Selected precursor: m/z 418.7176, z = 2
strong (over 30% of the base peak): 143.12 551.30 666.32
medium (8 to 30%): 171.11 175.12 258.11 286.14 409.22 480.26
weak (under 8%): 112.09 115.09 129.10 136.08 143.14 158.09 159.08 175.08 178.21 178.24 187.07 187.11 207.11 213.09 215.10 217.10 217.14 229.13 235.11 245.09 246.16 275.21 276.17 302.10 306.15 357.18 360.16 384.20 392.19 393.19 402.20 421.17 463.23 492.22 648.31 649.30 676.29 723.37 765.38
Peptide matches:
#1 AVDAAYAR: very strong
Chemical formula: C36H57N11O12; Error: +2.2 ppm; Share of listed intensity explained: 90%; Protein: Uncharacterized protein (I4F81_009202, A0ACC3C8S1); Measured neutral mass: 835.421 Da; Peptide ends: one end was not made by the enzyme
What each peak is: y1+ at 175.12 | y2+ at 246.16 | y3+ at 409.22 | y4+ at 480.26 | y5+ at 551.30 | y6+ at 666.32 | b2+ at 171.11 | b3+ at 286.14 | y1-NH3+ at 158.09 | y2-NH3+ at 229.13 | y3-NH3+ at 392.19 | y4-NH3+ at 463.23 | y6-H2O+ at 648.31 | y6-NH3+ at 649.30 | a2+ at 143.12 | internal DA-CO at 159.08 | internal DA at 187.07 | internal VD-CO at 187.11 | internal AY-CO at 207.11 | internal VD at 215.10 | internal AY at 235.11 | internal DAA at 258.11 | internal AAY at 306.15 | internal DAAY at 421.17 | immonium R-NH3 at 112.09 | immonium Y at 136.08

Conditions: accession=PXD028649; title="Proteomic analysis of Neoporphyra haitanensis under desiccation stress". The biological source of the sample is Pyropia haitanensis. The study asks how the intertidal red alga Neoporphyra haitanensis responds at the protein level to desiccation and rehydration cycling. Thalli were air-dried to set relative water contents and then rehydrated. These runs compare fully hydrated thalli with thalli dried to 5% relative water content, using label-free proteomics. Experimental condition: material: thalli; treatment: desiccation to 5% relative water content. The sample was digested using trypsin. Run on Orbitrap Fusion Lumos, fragmented with HCD.